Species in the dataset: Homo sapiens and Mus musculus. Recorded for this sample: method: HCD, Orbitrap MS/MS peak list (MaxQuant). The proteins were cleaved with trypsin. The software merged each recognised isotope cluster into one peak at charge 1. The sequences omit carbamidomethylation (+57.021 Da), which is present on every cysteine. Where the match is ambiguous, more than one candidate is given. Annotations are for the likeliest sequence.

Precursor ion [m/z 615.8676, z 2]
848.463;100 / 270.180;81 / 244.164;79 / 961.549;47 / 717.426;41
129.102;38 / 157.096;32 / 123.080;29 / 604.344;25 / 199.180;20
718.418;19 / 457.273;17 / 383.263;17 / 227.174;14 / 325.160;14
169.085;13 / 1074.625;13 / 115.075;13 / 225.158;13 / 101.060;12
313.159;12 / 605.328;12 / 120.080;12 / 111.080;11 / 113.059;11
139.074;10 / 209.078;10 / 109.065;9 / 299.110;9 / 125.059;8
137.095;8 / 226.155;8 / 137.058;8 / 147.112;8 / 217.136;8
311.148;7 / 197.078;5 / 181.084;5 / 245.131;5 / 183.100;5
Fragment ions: 147.112: y1; 244.164: y2; 457.273: y5; 604.344: y6; 717.426: y7; 848.463: y8; 961.549: y9; 1074.625: y10; 157.096: b2; 270.180: b3; 383.263: b4; 226.155: y2-H2O; 129.102: a2; 199.180: LL-CO internal; 217.136: LM-CO internal; 227.174: LL internal; 245.131: LM internal; 120.080: immonium F
Best hit: GVLLMLFGGVPK (very strong)
PTMs: none; Precursor mass error: +0.0 ppm; Share of listed intensity explained: 70%; Bonds covered: 8 of 11; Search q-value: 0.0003